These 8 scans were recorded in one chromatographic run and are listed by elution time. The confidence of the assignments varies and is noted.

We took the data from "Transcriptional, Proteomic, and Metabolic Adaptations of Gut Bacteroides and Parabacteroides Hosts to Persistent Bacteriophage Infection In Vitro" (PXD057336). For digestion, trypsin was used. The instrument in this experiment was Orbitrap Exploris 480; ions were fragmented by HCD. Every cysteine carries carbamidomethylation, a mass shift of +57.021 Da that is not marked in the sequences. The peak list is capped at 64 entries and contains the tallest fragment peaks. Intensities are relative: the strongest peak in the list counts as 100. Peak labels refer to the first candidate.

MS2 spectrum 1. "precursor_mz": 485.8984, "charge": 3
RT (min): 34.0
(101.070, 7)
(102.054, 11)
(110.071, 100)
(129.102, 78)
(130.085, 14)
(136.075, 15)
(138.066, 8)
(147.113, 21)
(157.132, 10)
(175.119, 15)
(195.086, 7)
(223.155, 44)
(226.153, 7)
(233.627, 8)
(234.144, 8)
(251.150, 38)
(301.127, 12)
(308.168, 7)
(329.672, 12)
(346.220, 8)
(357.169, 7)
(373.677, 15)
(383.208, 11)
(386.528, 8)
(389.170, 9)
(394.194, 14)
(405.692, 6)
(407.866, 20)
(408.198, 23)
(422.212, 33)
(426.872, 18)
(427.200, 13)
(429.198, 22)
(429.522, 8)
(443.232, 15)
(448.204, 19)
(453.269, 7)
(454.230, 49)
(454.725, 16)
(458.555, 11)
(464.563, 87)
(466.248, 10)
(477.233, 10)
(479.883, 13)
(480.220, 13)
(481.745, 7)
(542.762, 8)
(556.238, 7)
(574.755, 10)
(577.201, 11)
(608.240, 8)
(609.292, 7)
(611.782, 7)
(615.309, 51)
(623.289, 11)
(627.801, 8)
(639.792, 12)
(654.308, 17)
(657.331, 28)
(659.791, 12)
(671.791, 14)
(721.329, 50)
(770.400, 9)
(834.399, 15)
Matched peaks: y1 +R = 175.12, y3 +HA = 383.21, y5^2 +KM(ox) = 329.67, y9^2 = 574.76, y11^2 +GH = 671.79, b3 +LGH = 308.17, y4-CH4SO = 466.25, y11-CH4SO^2 = 639.79, precursor-CH4SO^3 = 464.56, precursor-H2O^3 = 479.88, precursor-NH3^3 = 480.22, immonium E = 102.05, immonium H = 110.07
Top hit: LGHM(ox)VEDKM(ox)HAR (fairly confident, 90%)
Calculated mass: 1454.6759 Da
Intensity explained: 27%
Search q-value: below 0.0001

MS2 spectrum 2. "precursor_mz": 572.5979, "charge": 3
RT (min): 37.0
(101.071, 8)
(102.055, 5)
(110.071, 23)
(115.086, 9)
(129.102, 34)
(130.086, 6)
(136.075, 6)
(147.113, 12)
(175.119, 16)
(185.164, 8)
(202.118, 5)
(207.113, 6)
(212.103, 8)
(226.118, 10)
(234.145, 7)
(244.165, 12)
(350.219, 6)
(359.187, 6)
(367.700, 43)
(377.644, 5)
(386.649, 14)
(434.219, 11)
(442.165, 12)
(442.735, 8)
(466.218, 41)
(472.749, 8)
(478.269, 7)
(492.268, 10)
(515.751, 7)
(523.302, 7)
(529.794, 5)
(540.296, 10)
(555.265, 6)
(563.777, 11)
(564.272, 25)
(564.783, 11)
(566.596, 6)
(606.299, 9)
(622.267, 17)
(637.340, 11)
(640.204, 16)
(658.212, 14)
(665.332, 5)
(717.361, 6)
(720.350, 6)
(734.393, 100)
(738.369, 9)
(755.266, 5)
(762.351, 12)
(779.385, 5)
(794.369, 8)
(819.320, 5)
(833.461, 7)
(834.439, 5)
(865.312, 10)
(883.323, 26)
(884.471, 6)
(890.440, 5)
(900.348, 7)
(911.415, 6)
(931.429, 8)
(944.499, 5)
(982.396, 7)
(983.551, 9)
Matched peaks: y1 +R = 175.12, y4 +YGK = 523.30, y5 +N = 637.34, y6 +P = 734.39, y6^2 = 367.70, y7 +V = 833.46, y9^2 +PQ = 529.79, y12^2 +HED = 720.35, b5 = 658.21, b6 +P = 755.27, b7 +Q = 883.32, b7^2 = 442.17, b8 +V = 982.40, y6-NH3 = 717.36, y6-NH3^2 = 359.19, y8-NH3 = 944.50, y8-NH3^2 = 472.75, b5-H2O = 640.20, b7-CH4SO = 819.32, b7-H2O = 865.31, a1 = 102.06, precursor-H2O^3 = 566.60, int. PN = 212.10, int. PQ = 226.12, immonium Q = 101.07, immonium H = 110.07, immonium Y = 136.08
Top hit: EM(ox)HEDPQVPNYGKR (confident, 99%)
Calculated mass: 1714.7733 Da
Intensity explained: 50%
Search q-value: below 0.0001

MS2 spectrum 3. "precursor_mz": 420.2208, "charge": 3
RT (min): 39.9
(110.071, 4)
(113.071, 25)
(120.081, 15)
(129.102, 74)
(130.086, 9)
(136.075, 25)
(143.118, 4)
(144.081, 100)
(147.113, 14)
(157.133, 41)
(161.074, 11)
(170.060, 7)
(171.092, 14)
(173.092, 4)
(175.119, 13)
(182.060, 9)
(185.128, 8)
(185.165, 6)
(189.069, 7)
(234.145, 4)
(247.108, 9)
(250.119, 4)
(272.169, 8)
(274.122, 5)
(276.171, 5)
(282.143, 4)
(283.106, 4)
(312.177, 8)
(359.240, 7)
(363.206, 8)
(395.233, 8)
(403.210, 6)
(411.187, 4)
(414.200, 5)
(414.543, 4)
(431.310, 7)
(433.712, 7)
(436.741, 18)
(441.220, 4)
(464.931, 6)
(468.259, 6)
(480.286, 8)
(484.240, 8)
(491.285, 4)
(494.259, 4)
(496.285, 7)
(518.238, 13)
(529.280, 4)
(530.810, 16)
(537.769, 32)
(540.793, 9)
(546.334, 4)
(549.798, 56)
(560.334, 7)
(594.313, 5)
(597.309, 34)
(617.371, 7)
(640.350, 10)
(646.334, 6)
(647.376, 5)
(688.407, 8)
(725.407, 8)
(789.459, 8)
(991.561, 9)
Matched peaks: y1 +R = 175.12, y2 +H = 312.18, y3 +E = 441.22, y5 +GV = 597.31, y6 +K = 725.41, y6^2 = 363.21, y7^2 +F = 436.74, y8^2 +D = 494.26, y9^2 +S = 537.77, y10^2 +L = 594.31, b2 +AL = 185.13, a2 = 157.13, precursor-NH3^3 = 414.54, immonium H = 110.07, immonium F = 120.08
Top hit: ALSDFKGVEHR (confident, 99%)
Calculated mass: 1257.6466 Da
Intensity explained: 26%
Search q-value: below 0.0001

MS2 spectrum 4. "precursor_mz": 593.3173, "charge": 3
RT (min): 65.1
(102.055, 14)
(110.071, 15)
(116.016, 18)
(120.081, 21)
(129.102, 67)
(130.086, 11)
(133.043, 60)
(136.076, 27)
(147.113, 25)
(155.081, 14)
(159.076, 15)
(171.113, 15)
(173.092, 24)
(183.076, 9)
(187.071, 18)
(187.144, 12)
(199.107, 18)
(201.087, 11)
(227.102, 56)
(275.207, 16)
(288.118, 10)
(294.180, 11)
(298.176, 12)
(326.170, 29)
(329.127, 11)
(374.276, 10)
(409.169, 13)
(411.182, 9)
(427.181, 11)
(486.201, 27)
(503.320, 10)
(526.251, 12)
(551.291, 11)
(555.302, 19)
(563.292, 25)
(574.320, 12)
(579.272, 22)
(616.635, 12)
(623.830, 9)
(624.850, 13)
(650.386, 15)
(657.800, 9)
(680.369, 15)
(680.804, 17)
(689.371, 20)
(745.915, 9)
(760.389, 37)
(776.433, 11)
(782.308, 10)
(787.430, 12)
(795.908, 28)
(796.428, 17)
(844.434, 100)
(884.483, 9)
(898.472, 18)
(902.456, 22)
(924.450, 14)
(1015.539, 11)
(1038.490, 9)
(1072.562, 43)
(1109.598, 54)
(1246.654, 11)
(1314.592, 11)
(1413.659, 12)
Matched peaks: y1 +K = 147.11, y2 +F = 294.18, y12^2 = 624.85, y13^2 +E = 689.37, y14^2 +L = 745.92, b2 +GE = 187.07, b3 +T = 288.12, y1-H2O = 129.10, y1-NH3 = 130.09, y13-H2O^2 = 680.37, y15-H2O^2 = 787.43, a2 = 159.08, immonium E = 102.06, immonium F = 120.08
Top hit: GETLEAGKQEALSAVFK (fairly confident, 90%)
Calculated mass: 1776.9258 Da
Intensity explained: 20%
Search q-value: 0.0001
Probable co-eluting peptide: EAPEVCPACLHPQAYFEVKK, 4+, precursor 594.04. Ions: b2 = 201.09, y2 = 275.21, y3 = 374.28, b4 = 427.18, y4 = 503.32, b5 = 526.25, y5 = 650.39, y7 = 884.48, y9 = 1109.60, y10 = 1246.65

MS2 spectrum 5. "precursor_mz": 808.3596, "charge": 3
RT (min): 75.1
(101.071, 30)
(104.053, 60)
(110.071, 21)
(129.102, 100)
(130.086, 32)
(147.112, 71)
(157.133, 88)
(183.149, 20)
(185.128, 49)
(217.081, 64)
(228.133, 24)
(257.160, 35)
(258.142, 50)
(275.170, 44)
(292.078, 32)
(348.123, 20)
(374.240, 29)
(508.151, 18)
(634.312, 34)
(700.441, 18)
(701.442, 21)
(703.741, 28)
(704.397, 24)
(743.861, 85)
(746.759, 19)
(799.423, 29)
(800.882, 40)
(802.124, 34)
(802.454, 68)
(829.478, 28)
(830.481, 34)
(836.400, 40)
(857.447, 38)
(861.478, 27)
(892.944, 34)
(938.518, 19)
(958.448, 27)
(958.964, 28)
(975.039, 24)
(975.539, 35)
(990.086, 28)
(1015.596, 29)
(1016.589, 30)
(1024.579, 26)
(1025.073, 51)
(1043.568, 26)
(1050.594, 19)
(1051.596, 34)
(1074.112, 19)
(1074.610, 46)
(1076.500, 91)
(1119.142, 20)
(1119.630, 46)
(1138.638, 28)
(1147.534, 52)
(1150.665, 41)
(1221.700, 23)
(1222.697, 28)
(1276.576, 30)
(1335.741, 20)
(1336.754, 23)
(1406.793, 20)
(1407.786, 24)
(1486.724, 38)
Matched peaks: y1 +K = 147.11, y2 +Q = 275.17, y9 = 1076.50, y10 +A = 1147.53, y11 +E = 1276.58, y13 +PL = 1486.72, y13^2 = 743.86, y14^2 +N = 800.88, y15^2 +A = 836.40, y16^2 +L = 892.94, b2 +TD = 217.08, b3 +M = 348.12, b4 +C = 508.15, y1-H2O = 129.10, y1-NH3 = 130.09, y2-H2O = 257.16, y2-NH3 = 258.14, immonium Q = 101.07, immonium M = 104.05, immonium H = 110.07
Top hit: TDMCMLANPLEAPSHYDTTQK (confident, 99%)
Calculated mass: 2422.0603 Da
Intensity explained: 41%
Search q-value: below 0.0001

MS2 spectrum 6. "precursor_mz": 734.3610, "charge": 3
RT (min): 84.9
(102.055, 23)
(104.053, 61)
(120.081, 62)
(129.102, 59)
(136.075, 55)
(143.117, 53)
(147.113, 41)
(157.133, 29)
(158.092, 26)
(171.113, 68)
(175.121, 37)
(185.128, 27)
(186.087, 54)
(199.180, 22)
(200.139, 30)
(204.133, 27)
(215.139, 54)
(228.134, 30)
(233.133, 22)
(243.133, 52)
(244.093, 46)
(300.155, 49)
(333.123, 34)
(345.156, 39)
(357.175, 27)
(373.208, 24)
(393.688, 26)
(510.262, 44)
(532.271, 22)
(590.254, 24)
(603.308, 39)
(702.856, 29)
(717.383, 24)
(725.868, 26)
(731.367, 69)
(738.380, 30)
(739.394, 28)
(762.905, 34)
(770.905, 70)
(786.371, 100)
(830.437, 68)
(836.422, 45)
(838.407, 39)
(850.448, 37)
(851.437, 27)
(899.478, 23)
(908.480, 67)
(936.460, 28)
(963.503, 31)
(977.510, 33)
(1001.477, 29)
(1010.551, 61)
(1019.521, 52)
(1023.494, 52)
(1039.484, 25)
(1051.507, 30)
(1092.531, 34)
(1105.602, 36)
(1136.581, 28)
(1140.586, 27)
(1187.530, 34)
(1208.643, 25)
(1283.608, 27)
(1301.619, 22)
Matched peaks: y1 +K = 147.11, y2 +G = 204.13, y14^2 = 770.91, y15^2 +M = 836.42, y19^2 = 1051.51, b2 +VA = 171.11, b3 +E = 300.16, y1-H2O = 129.10, a2 = 143.12, immonium E = 102.06, immonium M = 104.05
Top hit: VAETEMPM(ox)LEDLHTIGTIGK (leaning, 70%); VAETEM(ox)PMLEDLHTIGTIGK (doubtful, 20%)
Same sequence; the site is what is uncertain.

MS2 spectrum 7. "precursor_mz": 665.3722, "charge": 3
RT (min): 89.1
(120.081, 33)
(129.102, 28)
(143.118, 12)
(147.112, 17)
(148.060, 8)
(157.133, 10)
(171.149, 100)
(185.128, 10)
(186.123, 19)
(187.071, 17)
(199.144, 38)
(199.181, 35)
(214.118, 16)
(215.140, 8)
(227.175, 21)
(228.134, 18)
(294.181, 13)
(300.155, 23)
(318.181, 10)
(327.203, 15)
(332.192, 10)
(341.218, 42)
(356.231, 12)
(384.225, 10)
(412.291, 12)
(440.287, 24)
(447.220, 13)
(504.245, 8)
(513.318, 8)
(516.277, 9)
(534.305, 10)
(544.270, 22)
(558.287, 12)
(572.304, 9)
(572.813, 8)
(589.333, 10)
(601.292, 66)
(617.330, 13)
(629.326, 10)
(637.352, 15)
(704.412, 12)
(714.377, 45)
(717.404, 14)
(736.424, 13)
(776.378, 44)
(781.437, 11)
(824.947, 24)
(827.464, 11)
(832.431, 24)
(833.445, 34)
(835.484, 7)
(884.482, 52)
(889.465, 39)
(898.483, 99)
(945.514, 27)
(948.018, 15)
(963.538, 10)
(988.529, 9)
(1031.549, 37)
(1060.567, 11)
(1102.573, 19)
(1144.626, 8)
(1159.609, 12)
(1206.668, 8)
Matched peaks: y1 +K = 147.11, y2 +F = 294.18, y5 +TEL = 637.35, y6 +V = 736.42, y7 +V = 835.48, y8 +Q = 963.54, y10 +DK = 1206.67, y13^2 +NLQ = 781.44, y14^2 +S = 824.95, y15^2 +F = 898.48, y16^2 +V = 948.02, b2 +VV = 199.14, b9 = 1031.55, b9^2 = 516.28, b10 +Q = 1159.61, y1-H2O = 129.10, y15-H2O^2 = 889.47, a2 = 171.15, int. QVV = 327.20, int. KQV = 356.23, immonium F = 120.08
Top hit: VVFSNLQDKQVVTELFK (confident, 99%)
Calculated mass: 1993.0884 Da
Intensity explained: 41%
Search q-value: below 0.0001
Protein's organism: Bacteroides intestinalis
Probable co-eluting peptide: GEIFGLIGPDGAGK, 2+, precursor 665.85. Ions: b2 = 187.07, b3 = 300.16, y4 = 332.19, b4 = 447.22, b5 = 504.25, y6 = 544.27, y7 = 601.29, b6 = 617.33, y8 = 714.38, y9 = 827.46, b9 = 884.48, y12 = 1144.63

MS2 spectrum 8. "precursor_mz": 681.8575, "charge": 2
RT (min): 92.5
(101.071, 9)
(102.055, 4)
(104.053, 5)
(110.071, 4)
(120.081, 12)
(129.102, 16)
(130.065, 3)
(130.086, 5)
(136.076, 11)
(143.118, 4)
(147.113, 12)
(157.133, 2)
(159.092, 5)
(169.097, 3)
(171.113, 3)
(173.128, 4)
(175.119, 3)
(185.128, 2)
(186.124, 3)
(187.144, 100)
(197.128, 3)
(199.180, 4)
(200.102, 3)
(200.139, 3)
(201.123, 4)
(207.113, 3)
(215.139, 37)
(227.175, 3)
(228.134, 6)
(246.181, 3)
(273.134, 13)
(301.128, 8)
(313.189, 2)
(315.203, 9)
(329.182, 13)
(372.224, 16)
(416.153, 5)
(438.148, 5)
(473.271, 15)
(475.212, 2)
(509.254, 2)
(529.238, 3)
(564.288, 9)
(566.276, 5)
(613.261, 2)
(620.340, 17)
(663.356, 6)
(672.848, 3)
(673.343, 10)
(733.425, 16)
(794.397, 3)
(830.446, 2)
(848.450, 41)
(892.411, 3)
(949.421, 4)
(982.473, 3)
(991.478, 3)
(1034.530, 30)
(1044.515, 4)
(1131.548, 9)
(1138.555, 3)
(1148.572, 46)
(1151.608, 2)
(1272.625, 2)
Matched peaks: y1 +K = 147.11, y3 +PA = 315.20, y4 +G = 372.22, y5 +T = 473.27, y6 +F = 620.34, y7 +L = 733.43, y8 +D = 848.45, y9 +W = 1034.53, y10 +N = 1148.57, b2 +TL = 215.14, b3 +N = 329.18, b8 = 991.48, y1-H2O = 129.10, y1-NH3 = 130.09, y2-H2O = 200.14, y2-NH3 = 201.12, y8-H2O = 830.45, y9-NH3^2 = 509.25, y10-NH3 = 1131.55, y10-NH3^2 = 566.28, b2-H2O = 197.13, b5-NH3 = 613.26, a2 = 187.14, precursor-H2O^2 = 672.85, precursor-NH3^2 = 673.34, int. PA = 169.10, int. LN = 228.13, int. NW-CO = 273.13, int. NW = 301.13, int. NWD = 416.15, int. LNWD = 529.24, immonium F = 120.08, immonium W = 159.09
Top hit: TLNWDLFTGPAK (confident, 99%)
Calculated mass: 1361.6980 Da
Intensity explained: 80%
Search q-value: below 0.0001